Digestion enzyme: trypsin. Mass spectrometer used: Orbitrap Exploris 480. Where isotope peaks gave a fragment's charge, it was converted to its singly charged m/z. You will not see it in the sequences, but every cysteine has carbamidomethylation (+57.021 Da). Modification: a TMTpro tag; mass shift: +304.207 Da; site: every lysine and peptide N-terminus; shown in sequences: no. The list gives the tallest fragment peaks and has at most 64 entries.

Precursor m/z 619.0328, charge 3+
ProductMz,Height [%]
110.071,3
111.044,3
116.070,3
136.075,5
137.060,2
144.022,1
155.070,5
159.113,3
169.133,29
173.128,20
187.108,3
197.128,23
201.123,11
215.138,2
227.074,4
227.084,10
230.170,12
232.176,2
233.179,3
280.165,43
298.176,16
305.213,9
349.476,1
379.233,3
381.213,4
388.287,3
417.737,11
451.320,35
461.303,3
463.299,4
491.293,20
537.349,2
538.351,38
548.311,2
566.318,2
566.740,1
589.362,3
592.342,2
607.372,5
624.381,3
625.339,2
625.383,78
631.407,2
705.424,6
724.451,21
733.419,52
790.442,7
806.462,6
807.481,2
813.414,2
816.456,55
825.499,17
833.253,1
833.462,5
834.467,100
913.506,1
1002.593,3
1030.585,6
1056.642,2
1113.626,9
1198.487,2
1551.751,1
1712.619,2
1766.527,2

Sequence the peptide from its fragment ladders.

Precursor: m/z 619.0328; charge: 3+; neutral mass: 1854.077 Da.

Starting from water plus a proton (19.018), the y series reads from the C-terminus:
y1 451.320: +432.302 = K(+304.21)
y2 538.351: +87.031 = S
y3 625.383: +87.032 = S
y4 724.451: +99.068 = V
y5 825.499: +101.048 = T
Last y ion to whole peptide (MH+): 1029.58 = an open gap

b series, N-terminal residue first, counted from a proton (1.007):
b1 491.293: +490.286 = W with the terminal +304.21
b3 733.419: +242.126 = perhaps E + L/I (order unknown)
b4 834.467: +101.048 = T
b6 1030.585: +196.118 = perhaps P + V (order unknown)

Partial sequence: W[gap 242.126]T[gap 196.118]TVSSK.

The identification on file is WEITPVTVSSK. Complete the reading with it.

242.126: EI, 242.127 by calculation
196.118: PV, 196.121 by calculation
Its calculated mass is 1854.075 Da, and the precursor gives 1854.077.

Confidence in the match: 99%
Annotation:
mz,ion
451.320,y1
538.351,y2
625.383,y3
724.451,y4
825.499,y5
491.293,b1
733.419,b3
834.467,b4
1030.585,b6
607.372,y3-H2O
807.481,y5-H2O
816.456,b4-H2O
913.506,b5-H2O
1113.626,b7-H2O
463.299,a1
592.342,a2
705.424,a3
1002.593,a6
159.113,int(VS-CO)
169.133,int(PV-CO)
173.128,int(VT-CO)
187.108,int(VS)
197.128,int(PV)
201.123,int(VT)
215.138,int(IT)
280.165,int(TPV-H2O)
298.176,int(TPV)
305.213,intact tag